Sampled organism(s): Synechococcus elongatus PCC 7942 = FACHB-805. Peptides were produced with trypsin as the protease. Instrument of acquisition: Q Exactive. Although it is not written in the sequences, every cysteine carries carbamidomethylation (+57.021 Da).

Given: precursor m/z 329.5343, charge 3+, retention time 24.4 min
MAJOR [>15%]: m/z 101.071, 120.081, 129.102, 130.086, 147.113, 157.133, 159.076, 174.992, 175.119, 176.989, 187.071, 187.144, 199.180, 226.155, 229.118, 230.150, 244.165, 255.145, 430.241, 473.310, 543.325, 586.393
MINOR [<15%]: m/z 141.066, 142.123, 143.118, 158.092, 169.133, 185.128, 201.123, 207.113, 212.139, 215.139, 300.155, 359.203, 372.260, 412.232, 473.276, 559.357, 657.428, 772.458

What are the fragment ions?
* 147.113 = y1
* 244.165 = y2
* 372.260 = y3
* 473.310 = y4
* 586.393 = y5
* 657.428 = y6
* 772.458 = y7
* 215.139 = b2
* 129.102 = y1-H2O
* 130.086 = y1-NH3
* 226.155 = y2-H2O
* 412.232 = b8-NH3++
* 187.144 = a2
* 300.155 = int IDA

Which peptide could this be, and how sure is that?
  TIDAITKPK: firm